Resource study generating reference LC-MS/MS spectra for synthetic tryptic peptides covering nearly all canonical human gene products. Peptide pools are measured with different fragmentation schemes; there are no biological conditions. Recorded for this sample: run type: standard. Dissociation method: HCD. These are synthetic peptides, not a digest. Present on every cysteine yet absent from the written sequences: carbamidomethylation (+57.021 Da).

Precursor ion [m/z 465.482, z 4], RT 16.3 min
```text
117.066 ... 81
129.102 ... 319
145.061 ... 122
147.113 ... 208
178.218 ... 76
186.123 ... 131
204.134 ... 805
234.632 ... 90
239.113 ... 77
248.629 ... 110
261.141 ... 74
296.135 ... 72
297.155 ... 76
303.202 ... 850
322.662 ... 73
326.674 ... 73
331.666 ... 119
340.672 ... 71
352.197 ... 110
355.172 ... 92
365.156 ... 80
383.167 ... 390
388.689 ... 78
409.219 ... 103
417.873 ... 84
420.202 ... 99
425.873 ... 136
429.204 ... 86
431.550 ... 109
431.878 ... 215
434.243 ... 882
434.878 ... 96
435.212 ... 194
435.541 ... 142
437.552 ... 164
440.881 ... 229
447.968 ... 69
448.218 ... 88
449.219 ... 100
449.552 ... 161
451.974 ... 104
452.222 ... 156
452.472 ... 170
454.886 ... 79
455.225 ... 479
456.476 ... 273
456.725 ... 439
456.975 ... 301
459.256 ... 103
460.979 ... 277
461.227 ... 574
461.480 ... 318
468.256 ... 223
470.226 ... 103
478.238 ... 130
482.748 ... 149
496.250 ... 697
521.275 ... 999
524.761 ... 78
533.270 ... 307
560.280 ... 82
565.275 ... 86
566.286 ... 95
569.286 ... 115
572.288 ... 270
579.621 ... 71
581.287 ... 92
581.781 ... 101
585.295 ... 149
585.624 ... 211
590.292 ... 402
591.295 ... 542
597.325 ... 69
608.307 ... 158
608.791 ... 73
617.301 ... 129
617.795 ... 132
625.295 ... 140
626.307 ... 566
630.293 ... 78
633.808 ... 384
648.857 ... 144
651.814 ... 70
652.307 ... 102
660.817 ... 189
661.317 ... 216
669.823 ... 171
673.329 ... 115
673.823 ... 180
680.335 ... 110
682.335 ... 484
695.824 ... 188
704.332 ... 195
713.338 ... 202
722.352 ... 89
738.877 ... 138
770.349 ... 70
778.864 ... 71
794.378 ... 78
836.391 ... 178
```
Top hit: SGTHLPSNTKNNSSMVGK (confidence 99%)
Molecular formula: C75H127N25O28S | Monoisotopic mass: 1857.9003 Da | Matched intensity: 74% | Residues the ladder does not order: T3-H4
Identified fragments:
147.11  y1
204.13  y2
303.20  y3
434.24  y4
521.28  y5
261.14  y5(2+)
608.31  y6
722.35  y7
836.39  y8
482.75  y9(2+)
533.27  y10(2+)
590.29  y11(2+)
633.81  y12(2+)
682.34  y13(2+)
455.23  y13(3+)
738.88  y14(2+)
572.29  y16(3+)
591.30  y17(3+)
145.06  b2
383.17  b4
496.25  b5
248.63  b5(2+)
297.16  b6(2+)
680.34  b7
340.67  b7(2+)
794.38  b8
448.22  b9(2+)
569.29  b11(2+)
626.31  b12(2+)
417.87  b12(3+)
669.82  b13(2+)
713.34  b14(2+)
778.86  b15(2+)
129.10  y1-H2O
186.12  y2-H2O
704.33  y7-H2O
524.76  y10-NH3(2+)
581.29  y11-H2O(2+)
581.78  y11-NH3(2+)
625.30  y12-NH3(2+)
673.33  y13-H2O(2+)
673.82  y13-NH3(2+)
365.16  b4-H2O
478.24  b5-H2O
331.67  b7-H2O(2+)
388.69  b8-H2O(2+)
560.28  b11-H2O(2+)
617.30  b12-H2O(2+)
617.80  b12-NH3(2+)
660.82  b13-H2O(2+)
770.35  b15-NH3(2+)
117.07  a2
355.17  a4
468.26  a5
460.98  parent-H2O(4+)
461.23  parent-NH3(4+)
239.11  int(TH)
296.14  int(GTH)
352.20  int(THL)
409.22  int(GTHL)
461.48  parent-NH3(4+) 13C
661.32  b13-H2O(2+) 13C